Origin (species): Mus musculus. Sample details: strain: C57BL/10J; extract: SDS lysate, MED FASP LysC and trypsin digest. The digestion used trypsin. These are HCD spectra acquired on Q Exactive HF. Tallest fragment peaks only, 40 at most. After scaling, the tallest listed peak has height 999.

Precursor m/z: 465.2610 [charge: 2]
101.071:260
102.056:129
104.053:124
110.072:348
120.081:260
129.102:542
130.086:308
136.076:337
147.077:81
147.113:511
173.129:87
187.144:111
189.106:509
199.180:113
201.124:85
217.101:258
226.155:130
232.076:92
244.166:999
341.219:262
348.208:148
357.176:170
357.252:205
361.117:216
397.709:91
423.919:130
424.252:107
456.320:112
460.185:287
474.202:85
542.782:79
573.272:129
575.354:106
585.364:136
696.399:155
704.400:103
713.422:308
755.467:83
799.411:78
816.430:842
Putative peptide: ICQEVLPK
How sure: high
PTMs: none
Formula: C41H72N10O12S
Calculated mass: 928.5052 Da
Share of listed intensity explained: 72%
Backbone bonds with an ion: 7 of 7
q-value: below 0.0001
Neutral mass: 928.507 Da
Interpreted peaks: imm(Q) at 101.071 | imm(E) at 102.056 | y1-H2O at 129.102 | y1-NH3 at 130.086 | y1 at 147.113 | a2 at 189.106 | b2 at 217.101 | y2-H2O at 226.155 | internal CQ at 232.076 | y2 at 244.166 | y6-H2O++ at 348.208 | internal QEV at 357.176 | y3 at 357.252 | internal CQE at 361.117 | y4 at 456.320 | internal CQEV at 460.185 | b4 at 474.202 | b5 at 573.272 | y5 at 585.364 | y6-NH3 at 696.399 | y6 at 713.422 | y7-NH3 at 799.411 | y7 at 816.430